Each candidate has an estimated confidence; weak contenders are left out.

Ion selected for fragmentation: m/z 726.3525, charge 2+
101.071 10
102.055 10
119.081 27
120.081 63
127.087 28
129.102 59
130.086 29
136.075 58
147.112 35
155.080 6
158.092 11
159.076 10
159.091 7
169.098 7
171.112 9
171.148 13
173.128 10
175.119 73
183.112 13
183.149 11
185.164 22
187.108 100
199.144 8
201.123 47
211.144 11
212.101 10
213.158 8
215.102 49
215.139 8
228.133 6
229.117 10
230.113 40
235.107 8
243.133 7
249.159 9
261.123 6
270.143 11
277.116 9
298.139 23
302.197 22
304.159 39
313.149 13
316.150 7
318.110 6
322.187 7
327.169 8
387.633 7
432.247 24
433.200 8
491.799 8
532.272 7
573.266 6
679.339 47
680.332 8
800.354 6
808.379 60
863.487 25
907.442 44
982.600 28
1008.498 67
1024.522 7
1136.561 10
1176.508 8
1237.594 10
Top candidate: DVTQTVEFVEER
Confidence in the match: 0.99
Modified residues: none; Formula: C62H98N16O24; Calculated mass: 1450.6940 Da; Mass error: -2.4 ppm; Intensity explained: 57%; Backbone bonds with an ion: 10 of 11; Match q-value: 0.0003
Peak annotations:
  101.07 imm(Q)
  102.06 imm(E)
  120.08 imm(F)
  158.09 y1-17
  173.13 int(VT-28)
  175.12 y1
  183.11 int(VT-18)
  187.11 a2
  201.12 int(VT)
  212.10 int(TQ-18)
  215.10 b2
  229.12 int(VE)
  230.11 int(TQ)
  277.12 int(EF)
  298.14 b3-18
  304.16 y2
  316.15 b3
  433.20 y3
  532.27 y4
  679.34 y5
  808.38 y6
  907.44 y7
  1008.50 y8
  1136.56 y9
  1237.59 y10

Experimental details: The sample material stems from Phaeodactylum tricornutum. Recorded for this sample: strain: Pt1 CCMP2561; material: cells; time: 7 days. The peptides result from digestion with trypsin. These are HCD spectra acquired on Q Exactive HF.